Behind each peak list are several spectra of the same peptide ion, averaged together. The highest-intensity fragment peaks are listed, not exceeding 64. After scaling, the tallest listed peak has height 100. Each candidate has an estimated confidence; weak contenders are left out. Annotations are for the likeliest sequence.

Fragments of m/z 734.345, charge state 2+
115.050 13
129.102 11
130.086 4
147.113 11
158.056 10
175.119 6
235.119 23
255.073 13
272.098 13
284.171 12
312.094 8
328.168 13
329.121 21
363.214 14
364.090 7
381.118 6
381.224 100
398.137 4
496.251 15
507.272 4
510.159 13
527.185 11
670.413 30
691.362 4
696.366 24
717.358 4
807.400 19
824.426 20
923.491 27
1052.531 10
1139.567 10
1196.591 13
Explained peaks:
- y1, 147.113
- y2, 284.171
- y3, 381.224
- y4, 496.251
- y6, 696.366
- y7, 824.426
- y8, 923.491
- y9, 1052.531
- y10, 1139.567
- y11, 1196.591
- b1, 158.056
- b2, 272.098
- b3, 329.121
- y1-H2O, 129.102
- y1-NH3, 130.086
- y3-H2O, 363.214
- y7-NH3, 807.400
- b2-NH3, 255.073
- b3-NH3, 312.094
- b4-H2O, 398.137
- b5-H2O, 527.185
- PH internal, 235.119
Matches:
1) [Carbamyl]-NNGSEVQSLDPHK (99%)
Mods: carbamylation on the N-terminus
Intensity explained: 80%
Taxon: Escherichia coli

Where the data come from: The specimen is from Escherichia coli. Precursors were fragmented using HCD.